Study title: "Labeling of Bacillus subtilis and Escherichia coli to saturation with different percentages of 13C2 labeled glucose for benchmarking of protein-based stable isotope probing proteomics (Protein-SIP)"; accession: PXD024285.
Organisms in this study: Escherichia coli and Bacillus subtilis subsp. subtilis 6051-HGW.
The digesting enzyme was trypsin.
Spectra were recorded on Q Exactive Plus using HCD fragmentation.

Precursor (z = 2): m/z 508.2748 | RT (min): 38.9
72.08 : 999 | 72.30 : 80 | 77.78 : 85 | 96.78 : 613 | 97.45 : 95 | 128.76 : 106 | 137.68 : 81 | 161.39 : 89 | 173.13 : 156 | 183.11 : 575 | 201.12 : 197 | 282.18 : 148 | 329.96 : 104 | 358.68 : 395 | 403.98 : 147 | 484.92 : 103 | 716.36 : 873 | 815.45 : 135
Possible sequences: {"VTVPSGEQAK": 0.60}
Annotation:
- 72.08: immonium V
- 716.36: y7
- 183.11: b2-H2O
- 358.68: y7^2+
- 201.12: b2
- 173.13: a2
- 282.18: b3-H2O